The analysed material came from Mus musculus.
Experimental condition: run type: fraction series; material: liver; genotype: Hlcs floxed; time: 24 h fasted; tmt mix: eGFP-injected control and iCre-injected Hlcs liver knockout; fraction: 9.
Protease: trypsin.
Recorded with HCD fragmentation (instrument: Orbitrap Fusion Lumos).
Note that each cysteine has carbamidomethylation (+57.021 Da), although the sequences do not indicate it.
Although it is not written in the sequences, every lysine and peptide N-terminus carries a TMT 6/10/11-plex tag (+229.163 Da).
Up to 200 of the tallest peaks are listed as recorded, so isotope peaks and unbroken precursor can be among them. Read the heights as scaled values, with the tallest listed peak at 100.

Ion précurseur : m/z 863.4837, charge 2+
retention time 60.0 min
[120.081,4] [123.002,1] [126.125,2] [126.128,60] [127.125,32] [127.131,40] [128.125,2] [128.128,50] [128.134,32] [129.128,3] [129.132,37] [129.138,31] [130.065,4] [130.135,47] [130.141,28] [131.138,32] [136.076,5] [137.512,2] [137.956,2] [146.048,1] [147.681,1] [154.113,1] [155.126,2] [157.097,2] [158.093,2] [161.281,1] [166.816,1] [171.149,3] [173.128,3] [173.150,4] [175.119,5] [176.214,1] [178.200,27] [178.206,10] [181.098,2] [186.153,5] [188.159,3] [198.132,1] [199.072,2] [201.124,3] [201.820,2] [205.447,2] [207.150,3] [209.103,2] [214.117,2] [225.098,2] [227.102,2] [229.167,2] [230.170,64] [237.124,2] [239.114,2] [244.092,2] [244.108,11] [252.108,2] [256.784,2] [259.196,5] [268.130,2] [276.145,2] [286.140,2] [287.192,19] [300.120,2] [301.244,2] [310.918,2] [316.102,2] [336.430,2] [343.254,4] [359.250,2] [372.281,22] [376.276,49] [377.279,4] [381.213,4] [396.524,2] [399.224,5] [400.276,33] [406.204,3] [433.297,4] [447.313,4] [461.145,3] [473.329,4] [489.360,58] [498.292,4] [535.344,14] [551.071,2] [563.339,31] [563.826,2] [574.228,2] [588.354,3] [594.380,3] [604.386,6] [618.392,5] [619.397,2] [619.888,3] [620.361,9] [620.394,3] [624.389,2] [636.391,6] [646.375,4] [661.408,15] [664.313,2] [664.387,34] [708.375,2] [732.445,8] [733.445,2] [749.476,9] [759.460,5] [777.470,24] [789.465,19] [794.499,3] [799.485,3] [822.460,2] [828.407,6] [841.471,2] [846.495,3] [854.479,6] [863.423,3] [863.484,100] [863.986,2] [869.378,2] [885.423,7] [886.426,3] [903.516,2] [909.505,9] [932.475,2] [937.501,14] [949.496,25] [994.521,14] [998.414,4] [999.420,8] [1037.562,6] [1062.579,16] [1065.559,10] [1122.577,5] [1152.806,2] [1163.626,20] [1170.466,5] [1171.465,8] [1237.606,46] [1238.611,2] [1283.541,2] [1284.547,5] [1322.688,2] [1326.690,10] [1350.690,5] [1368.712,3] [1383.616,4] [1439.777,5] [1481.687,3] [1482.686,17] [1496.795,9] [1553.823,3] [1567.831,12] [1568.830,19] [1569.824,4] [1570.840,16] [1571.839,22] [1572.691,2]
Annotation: 376.276: y1 +K; 489.360: y2 +I; 604.386: y3 +D; 661.408: y4 +G; 732.445: y5 +A; 789.465: y6 +G; 949.496: y7 +C; 1062.579: y8 +L; 1163.626: y9 +T; 1326.690: y10 +Y; 1439.777: y11 +L; 287.192: b1 +G; 400.276: b2 +L; 563.339: b3 +Y; 664.387: b4 +T; 777.470: b5 +L; 937.501: b6 +C; 994.521: b7 +G; 1065.559: b8 +A; 1122.577: b9 +G; 1237.606: b10 +D; 1350.690: b11 +I; 359.250: y1-NH3; 932.475: y7-NH3; 646.375: b4-H2O; 759.460: b5-H2O; 259.196: a1; 372.281: a2; 535.344: a3; 636.391: a4; 749.476: a5; 909.505: a6; 1037.562: a8; 1322.688: a11; 854.479: prec-H2O^2; 863.484: prec^2; 244.092: int(AGD); 286.140: int(GDI); 136.076: Imm-Y; 230.170: cleaved tag; 126.125: reporter; 126.128: reporter; 127.125: reporter; 127.131: reporter; 128.125: reporter; 128.128: reporter; 128.134: reporter; 129.128: reporter; 129.132: reporter; 129.138: reporter; 130.135: reporter; 130.141: reporter; 131.138: reporter; 377.279: y1+i; 733.445: y5+i; 863.986: prec^2+i; 1238.611: b10+i
Putative peptide: GLYTLCGAGDIK (confident)
Modifications: only the fixed ones | Elemental formula: C71[13C]8H130N16[15N]2O22S | Error: -0.5 ppm | Backbone bonds with an ion: 11 of 11 | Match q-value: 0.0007 | Source protein: Homogentisate 1,2-dioxygenase (Hgd, O09173) | Organism: Mus musculus | Observed mass: 1724.953 Da | Specificity: one end was not made by the enzyme